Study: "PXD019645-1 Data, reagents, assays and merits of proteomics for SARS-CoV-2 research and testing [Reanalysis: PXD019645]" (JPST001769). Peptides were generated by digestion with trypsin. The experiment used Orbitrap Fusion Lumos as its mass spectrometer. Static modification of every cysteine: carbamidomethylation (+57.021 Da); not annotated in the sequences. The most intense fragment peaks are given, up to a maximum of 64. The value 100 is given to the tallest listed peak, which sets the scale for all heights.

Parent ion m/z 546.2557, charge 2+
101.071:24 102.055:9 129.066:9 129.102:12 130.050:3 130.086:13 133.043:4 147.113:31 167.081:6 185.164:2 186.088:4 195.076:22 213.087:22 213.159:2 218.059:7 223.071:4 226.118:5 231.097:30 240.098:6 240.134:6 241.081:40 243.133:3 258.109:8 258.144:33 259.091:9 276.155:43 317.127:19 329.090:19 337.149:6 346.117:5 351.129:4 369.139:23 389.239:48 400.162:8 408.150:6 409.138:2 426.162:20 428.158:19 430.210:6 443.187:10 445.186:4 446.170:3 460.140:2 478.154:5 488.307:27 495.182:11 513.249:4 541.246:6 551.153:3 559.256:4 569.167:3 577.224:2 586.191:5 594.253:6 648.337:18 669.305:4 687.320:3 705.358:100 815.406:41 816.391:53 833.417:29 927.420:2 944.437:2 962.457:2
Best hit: EEQGCVIEK (99%)
Molecular formula: C44H74N12O18S
Calculated mass: 1090.4965 Da
Precursor error: +0.3 ppm
Explained intensity: 76%
Bonds covered: 8 of 8
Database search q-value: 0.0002
Precursor neutral mass: 1090.497 Da
Residues the ladder does not order: none
Fragment matches: 101.071 is imm. Q, 102.055 is a1, 129.102 is y1-H2O, 130.086 is y1-NH3, 133.043 is imm. C(cam), 147.113 is y1, 185.164 is int. VI-CO, 186.088 is int. QG, 213.159 is int. VI, 218.059 is int. GC, 231.097 is a2, 240.098 is int. EQ-H2O, 241.081 is b2-H2O, 243.133 is int. IE, 258.109 is int. EQ, 258.144 is y2-H2O, 259.091 is b2, 276.155 is y2, 317.127 is int. GCV, 346.117 is int. QGC, 369.139 is b3-H2O, 389.239 is y3, 426.162 is b4-H2O, 430.210 is int. GCVI, 445.186 is int. QGCV, 488.307 is y4, 586.191 is b5-H2O, 648.337 is y5, 705.358 is y6, 815.406 is y7-H2O, 816.391 is y7-NH3, 833.417 is y7, 962.457 is y8